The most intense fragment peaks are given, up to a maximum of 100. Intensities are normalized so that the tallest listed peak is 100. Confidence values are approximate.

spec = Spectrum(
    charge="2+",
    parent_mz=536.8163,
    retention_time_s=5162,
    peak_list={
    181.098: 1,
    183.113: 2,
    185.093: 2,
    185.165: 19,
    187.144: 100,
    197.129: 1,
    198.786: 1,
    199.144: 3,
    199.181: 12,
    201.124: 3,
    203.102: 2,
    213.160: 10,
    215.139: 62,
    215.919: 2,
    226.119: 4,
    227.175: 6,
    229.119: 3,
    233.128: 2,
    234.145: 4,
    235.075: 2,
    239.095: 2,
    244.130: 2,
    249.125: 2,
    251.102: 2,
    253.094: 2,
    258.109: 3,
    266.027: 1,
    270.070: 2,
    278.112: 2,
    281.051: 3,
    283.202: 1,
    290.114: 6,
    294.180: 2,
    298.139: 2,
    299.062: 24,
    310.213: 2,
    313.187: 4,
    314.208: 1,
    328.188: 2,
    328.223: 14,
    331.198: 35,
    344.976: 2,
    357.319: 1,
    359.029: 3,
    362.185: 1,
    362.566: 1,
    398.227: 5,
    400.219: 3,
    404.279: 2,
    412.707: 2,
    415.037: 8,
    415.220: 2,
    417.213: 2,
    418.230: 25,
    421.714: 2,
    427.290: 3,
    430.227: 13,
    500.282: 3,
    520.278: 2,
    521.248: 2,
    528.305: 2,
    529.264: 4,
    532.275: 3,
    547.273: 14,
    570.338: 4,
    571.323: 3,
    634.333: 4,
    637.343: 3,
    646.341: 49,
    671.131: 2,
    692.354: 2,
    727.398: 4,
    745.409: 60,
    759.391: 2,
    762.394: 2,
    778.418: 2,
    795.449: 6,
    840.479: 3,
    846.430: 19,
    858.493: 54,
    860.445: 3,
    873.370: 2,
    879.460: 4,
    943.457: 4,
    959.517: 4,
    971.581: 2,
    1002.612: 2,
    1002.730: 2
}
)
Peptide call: TLIVVESPSK (confident, 99%)
Elemental formula: C48H85N11O16 | Error: +0.4 ppm | Share of listed intensity explained: 72% | Protein match: DNA topoisomerase 1 (topA, Q8KGB3) | Position in protein: 14-23 | Protein's organism: Chlorobaculum tepidum | Measured neutral mass: 1071.618 Da | Residues the ladder does not order: S9-K10
Assigned peaks:
- y2+, 234.145
- y3+, 331.198
- y4+, 418.230
- y5+, 547.273
- y6+, 646.341
- y7+, 745.409
- y8+, 858.493
- y9+, 971.581
- b2+, 215.139
- b3+, 328.223
- b4+, 427.290
- y3-H2O+, 313.187
- y4-H2O+, 400.219
- y5-H2O+, 529.264
- y7-H2O+, 727.398
- y8-H2O+, 840.479
- b2-H2O+, 197.129
- b3-H2O+, 310.213
- a2+, 187.144
- p-NH3++, 528.305
- SP internal, 185.093
- IV-CO internal, 185.165
- VV internal, 199.144
- LI-CO internal, 199.181
- VE-CO internal, 201.124
- IV internal, 213.160
- LI internal, 227.175
- VE internal, 229.119
- VVE internal, 328.188
- VVES internal, 415.220

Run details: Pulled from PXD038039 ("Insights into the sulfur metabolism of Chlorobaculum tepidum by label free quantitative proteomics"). Organism: Chlorobaculum tepidum TLS. Sample details: material: whole cell lysate; time: 40 hours post incubation. Digest: trypsin. The data were collected using HCD fragmentation.